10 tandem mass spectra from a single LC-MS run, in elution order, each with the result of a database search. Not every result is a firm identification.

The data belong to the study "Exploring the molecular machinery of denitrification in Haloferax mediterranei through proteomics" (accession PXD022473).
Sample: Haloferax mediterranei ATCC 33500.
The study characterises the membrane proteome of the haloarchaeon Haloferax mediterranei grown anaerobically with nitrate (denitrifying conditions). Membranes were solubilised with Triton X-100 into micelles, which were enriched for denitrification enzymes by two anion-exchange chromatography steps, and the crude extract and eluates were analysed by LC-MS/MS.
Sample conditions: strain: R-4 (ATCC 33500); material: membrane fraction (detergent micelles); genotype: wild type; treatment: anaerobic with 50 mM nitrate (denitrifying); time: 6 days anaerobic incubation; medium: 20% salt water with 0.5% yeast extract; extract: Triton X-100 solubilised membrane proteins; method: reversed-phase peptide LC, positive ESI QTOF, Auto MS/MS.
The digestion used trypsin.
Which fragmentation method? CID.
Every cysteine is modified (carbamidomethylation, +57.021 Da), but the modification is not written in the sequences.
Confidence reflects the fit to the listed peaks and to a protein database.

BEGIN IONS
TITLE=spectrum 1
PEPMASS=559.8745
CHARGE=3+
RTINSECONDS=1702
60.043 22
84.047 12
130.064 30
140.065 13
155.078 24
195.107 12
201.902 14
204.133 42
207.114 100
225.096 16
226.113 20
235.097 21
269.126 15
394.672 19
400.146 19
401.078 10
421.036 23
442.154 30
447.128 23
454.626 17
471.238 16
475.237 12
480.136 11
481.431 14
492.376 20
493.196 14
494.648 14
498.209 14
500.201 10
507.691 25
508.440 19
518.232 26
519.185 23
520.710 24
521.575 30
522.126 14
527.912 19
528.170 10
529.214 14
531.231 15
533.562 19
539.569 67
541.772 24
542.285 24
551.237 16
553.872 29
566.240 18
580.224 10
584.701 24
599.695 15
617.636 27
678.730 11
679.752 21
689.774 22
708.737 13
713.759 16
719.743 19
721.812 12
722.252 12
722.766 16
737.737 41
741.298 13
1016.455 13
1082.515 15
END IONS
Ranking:
1. SFSPQTADDCPDDGK + a calcium ion in place of two protons (+37.947 Da) (site open) (0.40)
Measured neutral mass: 1676.602 Da
Peak annotations: y2 at 204.13; y5 at 531.23; y8++ at 480.14; y12++ at 678.73; y13++ at 722.25; a2 at 207.11; p-H2O+++ at 553.87; imm S at 60.04

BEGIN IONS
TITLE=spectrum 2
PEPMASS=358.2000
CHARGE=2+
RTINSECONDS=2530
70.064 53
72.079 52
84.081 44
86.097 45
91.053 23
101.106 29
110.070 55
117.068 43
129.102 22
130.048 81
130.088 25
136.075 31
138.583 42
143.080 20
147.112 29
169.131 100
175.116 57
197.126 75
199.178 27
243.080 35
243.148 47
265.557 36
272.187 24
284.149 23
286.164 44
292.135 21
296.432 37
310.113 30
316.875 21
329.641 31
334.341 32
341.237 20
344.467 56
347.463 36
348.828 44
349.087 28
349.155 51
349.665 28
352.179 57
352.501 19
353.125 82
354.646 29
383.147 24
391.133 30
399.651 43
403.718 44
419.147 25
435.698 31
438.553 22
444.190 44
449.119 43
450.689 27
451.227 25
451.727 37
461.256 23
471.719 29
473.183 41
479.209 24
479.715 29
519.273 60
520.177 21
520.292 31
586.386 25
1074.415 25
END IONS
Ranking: no peptide assigned
Measured neutral mass: 714.385 Da

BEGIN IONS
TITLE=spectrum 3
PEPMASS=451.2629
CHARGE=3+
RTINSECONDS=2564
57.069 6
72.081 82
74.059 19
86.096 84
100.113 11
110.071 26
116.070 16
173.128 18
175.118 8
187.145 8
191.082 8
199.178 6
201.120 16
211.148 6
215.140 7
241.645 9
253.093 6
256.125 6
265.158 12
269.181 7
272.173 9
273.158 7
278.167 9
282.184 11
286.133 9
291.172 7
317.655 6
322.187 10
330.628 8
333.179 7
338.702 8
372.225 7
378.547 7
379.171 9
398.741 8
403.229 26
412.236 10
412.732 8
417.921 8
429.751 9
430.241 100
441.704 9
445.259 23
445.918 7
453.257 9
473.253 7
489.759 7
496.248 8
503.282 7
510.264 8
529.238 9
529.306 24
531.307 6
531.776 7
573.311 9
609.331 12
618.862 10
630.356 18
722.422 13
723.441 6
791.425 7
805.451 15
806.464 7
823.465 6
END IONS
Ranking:
1. LSHTAVLTVGTRP (0.99)
Elemental formula: C59H102N18O18
Theoretical neutral mass: 1350.7619 Da
Source protein: Acetyl transferase (hat-1, I3R862)
Position in protein: 158-170
Measured neutral mass: 1350.767 Da
Peak annotations: y1 at 116.07; y2 at 272.17; y4 at 430.24; y5 at 529.31; y5++ at 265.16; y6 at 630.36; y7++ at 372.23; b2 at 201.12; b5 at 510.26; b6 at 609.33; b7 at 722.42; b8 at 823.47; b8++ at 412.24; b12++ at 618.86; b8-H2O at 805.45; b8-H2O++ at 403.23; a2 at 173.13; p-H2O+++ at 445.26; internal-LT-CO at 187.15; internal-LT at 215.14; imm V at 72.08; imm T at 74.06; imm L/I at 86.10; imm H at 110.07

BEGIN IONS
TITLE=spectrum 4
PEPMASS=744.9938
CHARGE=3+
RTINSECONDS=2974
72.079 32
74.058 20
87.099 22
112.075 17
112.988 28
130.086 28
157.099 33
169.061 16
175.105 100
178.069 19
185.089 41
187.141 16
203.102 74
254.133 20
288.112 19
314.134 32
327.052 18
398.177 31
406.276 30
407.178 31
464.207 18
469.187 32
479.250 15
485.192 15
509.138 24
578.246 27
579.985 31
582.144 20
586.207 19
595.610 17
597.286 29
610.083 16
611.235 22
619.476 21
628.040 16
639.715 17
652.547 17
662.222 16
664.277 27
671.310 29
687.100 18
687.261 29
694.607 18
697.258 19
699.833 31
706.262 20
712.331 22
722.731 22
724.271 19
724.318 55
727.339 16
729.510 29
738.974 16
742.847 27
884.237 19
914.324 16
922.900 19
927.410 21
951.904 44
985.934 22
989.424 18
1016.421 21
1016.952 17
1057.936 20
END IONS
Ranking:
1. TTEGNDMEVTLDNTDGMRPH (0.60)
Measured neutral mass: 2231.960 Da
Peak annotations: y5 at 597.29; y6 at 712.33; y8 at 927.41; y8++ at 464.21; y13++ at 742.85; y16++ at 922.90; b2 at 203.10; y7-H2O++ at 398.18; y19-NH3++ at 1057.94; b2-H2O at 185.09; b3-H2O at 314.13; b5-H2O at 485.19; a2 at 175.11; p-H2O+++ at 738.97; imm V at 72.08

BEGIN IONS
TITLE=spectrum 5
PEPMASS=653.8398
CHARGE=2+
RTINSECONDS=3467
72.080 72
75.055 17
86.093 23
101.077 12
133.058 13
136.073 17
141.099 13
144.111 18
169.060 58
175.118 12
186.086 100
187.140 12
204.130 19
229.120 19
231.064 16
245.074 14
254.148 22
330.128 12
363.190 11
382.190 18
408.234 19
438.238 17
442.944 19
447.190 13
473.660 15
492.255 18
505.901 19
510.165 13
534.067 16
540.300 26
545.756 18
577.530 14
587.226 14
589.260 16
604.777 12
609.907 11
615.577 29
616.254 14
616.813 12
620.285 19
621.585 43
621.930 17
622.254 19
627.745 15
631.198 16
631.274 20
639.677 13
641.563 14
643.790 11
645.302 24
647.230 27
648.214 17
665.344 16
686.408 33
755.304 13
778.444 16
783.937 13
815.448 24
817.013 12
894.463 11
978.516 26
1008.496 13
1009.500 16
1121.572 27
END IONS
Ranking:
1. GQLDDLNIYAGK (0.65)
Measured neutral mass: 1305.665 Da
Peak annotations: y4 at 438.24; y7 at 778.44; y9 at 1008.50; y10 at 1121.57; b2 at 186.09; y11-NH3++ at 616.81; b2-NH3 at 169.06; imm L/I at 86.09; imm Y at 136.07; y9 isotope at 1009.50

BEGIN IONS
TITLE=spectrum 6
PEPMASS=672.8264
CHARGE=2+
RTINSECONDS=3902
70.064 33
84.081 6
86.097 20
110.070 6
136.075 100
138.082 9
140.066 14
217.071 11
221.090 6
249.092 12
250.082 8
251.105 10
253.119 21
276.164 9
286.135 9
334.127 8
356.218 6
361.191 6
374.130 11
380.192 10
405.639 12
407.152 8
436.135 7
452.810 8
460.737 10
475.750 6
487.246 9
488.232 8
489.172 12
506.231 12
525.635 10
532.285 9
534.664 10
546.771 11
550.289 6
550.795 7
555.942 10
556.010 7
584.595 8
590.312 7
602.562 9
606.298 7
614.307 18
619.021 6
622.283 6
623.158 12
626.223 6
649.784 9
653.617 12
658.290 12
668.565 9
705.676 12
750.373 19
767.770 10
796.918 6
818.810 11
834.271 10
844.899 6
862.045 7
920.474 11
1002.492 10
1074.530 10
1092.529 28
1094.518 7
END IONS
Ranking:
1. EHIGLAEGLGDYA (0.65)
Measured neutral mass: 1343.638 Da
Peak annotations: y2 at 253.12; b3 at 380.19; b5 at 550.29; b7 at 750.37; b9 at 920.47; b9++ at 460.74; b11 at 1092.53; b11++ at 546.77; y4-H2O at 407.15; b5-H2O at 532.29; b11-H2O at 1074.53; imm L/I at 86.10; imm H at 110.07; imm Y at 136.08

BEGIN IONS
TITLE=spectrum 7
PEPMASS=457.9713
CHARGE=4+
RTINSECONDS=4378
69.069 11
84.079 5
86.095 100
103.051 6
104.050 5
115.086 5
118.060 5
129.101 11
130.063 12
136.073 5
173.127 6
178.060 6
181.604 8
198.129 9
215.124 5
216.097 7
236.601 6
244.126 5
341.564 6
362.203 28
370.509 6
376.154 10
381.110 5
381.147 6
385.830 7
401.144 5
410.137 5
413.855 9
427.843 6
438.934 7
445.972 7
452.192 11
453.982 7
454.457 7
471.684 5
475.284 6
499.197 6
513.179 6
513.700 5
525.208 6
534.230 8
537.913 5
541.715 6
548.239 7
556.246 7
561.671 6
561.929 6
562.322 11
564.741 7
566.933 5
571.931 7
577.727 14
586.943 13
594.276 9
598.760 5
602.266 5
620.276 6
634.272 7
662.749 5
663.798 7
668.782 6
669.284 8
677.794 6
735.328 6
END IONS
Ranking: unidentified
Measured neutral mass: 1827.856 Da

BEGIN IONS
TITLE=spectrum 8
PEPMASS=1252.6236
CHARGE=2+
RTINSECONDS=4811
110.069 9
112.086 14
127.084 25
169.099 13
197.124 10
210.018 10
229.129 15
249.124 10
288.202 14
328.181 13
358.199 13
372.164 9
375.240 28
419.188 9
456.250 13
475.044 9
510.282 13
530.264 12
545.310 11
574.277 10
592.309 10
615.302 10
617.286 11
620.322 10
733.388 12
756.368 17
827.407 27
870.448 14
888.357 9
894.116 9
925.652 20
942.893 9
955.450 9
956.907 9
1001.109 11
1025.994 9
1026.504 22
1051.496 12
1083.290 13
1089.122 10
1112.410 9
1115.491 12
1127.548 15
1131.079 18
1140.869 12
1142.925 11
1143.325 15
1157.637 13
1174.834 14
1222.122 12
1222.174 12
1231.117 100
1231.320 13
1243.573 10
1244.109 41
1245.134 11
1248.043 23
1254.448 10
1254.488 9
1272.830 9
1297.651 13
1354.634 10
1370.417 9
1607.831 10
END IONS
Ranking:
1. GADIVYHAAGATGLGVFEAAEEKGK[+43.0058] (0.35)
Measured neutral mass: 2503.233 Da
Peak annotations: y3 at 375.24; y9 at 1051.50; y22++ at 1131.08; b5 at 456.25; b7 at 756.37; b8 at 827.41; b10 at 955.45; b11 at 1026.50; b12 at 1127.55; b14 at 1297.65; y2-H2O at 229.13; y5-H2O at 615.30; p-NH3++ at 1244.11; internal-YHA at 372.16; imm H at 110.07

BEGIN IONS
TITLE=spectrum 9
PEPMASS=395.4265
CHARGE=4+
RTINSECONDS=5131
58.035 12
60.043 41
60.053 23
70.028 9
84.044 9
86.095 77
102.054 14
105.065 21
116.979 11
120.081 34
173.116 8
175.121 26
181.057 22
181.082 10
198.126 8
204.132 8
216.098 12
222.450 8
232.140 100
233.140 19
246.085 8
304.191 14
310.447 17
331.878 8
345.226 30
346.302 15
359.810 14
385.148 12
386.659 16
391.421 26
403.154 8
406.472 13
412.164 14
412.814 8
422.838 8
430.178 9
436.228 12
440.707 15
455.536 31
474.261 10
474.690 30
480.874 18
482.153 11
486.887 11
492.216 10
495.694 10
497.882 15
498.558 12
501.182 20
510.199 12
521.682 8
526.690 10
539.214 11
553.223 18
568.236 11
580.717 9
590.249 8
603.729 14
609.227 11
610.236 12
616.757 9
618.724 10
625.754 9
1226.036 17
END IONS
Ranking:
1. SQIDEFFAEELGR + a calcium ion in place of two protons (+37.947 Da) (site open) (0.90)
Source protein: Small ribosomal subunit protein uS3 (rps3P, I3R7Q3)
Position in protein: 15-27
Measured neutral mass: 1577.677 Da
Peak annotations: y1 at 175.12; y2 at 232.14; y3 at 345.23; y3++ at 173.12; y4 at 474.26; y7++ at 430.18; y9++ at 568.24; y10++ at 625.75; b2 at 216.10; y10-H2O++ at 616.76; internal-DEFF at 539.21; imm E-H2O at 84.04; imm L/I at 86.10; imm E at 102.05; imm F at 120.08

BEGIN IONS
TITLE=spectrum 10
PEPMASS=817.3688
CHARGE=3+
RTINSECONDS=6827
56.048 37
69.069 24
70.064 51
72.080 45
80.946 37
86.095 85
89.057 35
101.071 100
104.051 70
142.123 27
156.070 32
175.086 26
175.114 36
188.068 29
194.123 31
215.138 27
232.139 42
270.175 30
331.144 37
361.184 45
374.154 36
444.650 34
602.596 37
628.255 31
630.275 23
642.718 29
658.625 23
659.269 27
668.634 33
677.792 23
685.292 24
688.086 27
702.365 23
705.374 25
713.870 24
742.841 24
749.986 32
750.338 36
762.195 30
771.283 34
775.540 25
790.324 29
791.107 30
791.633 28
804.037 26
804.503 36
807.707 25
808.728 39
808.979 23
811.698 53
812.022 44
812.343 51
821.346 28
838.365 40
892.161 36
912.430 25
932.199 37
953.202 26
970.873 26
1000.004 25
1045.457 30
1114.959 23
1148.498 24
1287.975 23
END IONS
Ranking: unknown
Measured neutral mass: 2449.085 Da